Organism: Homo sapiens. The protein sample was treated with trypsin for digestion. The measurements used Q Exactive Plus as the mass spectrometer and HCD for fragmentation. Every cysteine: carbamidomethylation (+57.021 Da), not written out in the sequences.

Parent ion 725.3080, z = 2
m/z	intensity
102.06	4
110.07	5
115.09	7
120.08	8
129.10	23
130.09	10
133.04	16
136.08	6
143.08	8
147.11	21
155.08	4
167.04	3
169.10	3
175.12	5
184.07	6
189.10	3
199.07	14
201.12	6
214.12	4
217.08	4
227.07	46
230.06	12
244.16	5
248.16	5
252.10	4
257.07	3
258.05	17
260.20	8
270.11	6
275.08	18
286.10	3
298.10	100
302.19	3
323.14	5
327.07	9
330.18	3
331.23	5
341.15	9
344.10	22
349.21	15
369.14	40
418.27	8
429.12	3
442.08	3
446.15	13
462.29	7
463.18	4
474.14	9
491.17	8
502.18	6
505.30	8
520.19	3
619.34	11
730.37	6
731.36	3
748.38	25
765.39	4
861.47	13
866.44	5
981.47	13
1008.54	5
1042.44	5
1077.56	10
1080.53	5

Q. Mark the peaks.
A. 102.06 -> imm. E, 120.08 -> imm. F, 129.10 -> y(1)-H2O, 130.09 -> y(1)-NH3, 133.04 -> a(1), 147.11 -> y(1), 257.07 -> b(2)-H2O, 258.05 -> b(2)-NH3, 260.20 -> y(2), 275.08 -> b(2), 331.23 -> y(3), 344.10 -> b(3)-H3PO4, 418.27 -> y(4), 442.08 -> b(3), 491.17 -> b(4)-H3PO4, 505.30 -> y(5), 619.34 -> y(6), 730.37 -> y(7)-H2O, 731.36 -> y(7)-NH3, 748.38 -> y(7), 861.47 -> y(8), 1008.54 -> y(9), 1077.56 -> y(10)-H3PO4

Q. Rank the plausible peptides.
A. {"CNS[Phospho]FIENSSALK": "secure"}

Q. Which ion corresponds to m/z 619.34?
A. The ion y(6) accounts for m/z 619.34: the last 6 residues (NSSALK), charge 1+.